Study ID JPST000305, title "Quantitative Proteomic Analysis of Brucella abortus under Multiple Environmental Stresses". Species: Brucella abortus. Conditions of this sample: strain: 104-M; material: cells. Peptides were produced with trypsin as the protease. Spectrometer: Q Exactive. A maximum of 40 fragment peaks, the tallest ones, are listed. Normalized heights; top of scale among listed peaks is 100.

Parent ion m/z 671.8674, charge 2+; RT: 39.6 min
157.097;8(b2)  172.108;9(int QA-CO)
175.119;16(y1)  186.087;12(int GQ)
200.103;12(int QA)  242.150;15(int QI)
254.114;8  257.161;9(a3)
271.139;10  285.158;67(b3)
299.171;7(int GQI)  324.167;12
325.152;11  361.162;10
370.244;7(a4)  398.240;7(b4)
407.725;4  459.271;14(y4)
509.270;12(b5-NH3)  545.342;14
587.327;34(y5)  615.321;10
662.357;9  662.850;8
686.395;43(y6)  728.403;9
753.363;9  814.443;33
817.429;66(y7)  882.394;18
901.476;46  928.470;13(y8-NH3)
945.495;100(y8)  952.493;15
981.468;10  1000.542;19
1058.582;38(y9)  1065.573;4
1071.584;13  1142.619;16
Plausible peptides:
- VGQIQMVQANVR (99%)
Modifications: none
Formula: C56H99N19O17S
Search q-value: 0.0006
Protein's organism: Brucella abortus
Specificity: one end was not made by the enzyme
Stretches of unproven order: V1-G2, A9-V11